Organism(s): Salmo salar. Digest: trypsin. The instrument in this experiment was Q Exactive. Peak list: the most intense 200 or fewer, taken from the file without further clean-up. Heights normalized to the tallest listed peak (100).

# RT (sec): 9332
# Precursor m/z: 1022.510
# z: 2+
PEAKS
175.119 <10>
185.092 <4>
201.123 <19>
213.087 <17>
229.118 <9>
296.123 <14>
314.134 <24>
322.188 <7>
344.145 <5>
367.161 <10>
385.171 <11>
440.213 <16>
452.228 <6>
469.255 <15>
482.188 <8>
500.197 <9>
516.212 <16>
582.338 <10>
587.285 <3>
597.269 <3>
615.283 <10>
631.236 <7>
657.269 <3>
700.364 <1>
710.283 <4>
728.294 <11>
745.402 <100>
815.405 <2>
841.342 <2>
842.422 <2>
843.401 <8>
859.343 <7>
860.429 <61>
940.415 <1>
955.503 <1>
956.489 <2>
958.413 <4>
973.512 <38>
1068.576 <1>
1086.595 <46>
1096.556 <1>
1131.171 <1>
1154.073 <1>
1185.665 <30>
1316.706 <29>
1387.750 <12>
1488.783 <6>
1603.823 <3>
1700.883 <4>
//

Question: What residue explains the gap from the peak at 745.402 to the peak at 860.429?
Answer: Peak-to-peak difference 115.027; matches asparagine (N) with deamidation, residue mass 115.027.

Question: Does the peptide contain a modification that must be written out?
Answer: Yes, namely deamidation on N12.

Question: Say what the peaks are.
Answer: 175.119: y1 +R | 322.188: y2 +F | 469.255: y3 +F | 582.338: y4 +I | 745.402: y5 +Y | 860.429: y6 +N[Deamidated] | 973.512: y7 +I | 1086.595: y8 +L | 1185.665: y9 +V | 1316.706: y10 +M | 1387.750: y11 +A | 1488.783: y12 +T | 1603.823: y13 +D | 1700.883: y14 +P | 229.118: b2 +DL | 344.145: b3 +D | 657.269: b6 +PDT | 859.343: b8 +AM | 958.413: b9 +V | 452.228: y3-NH3 | 843.401: y6-NH3 | 956.489: y7-NH3 | 842.422: y14-NH3++ | 841.342: b8-H2O | 940.415: b9-H2O | 201.123: a2 | 185.092: internal DP-CO | 213.087: internal DP | 296.123: internal PDT-H2O | 314.134: internal PDT | 385.171: internal PDTA | 516.212: internal PDTAM | 615.283: internal PDTAMV

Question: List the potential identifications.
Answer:
1) DLDPDTAMVLIN[Deamidated]YIFFR, probability 0.99

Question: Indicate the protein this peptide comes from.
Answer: Alpha-1-antitrypsin homolog (LOC106608112, A0A1S3SAE4), residues 207 to 223.

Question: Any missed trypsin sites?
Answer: Zero missed sites.

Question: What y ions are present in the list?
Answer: y1, y2, y3, y4, y5, y6, y7, y8, y9, y10, y11, y12, y13 and y14.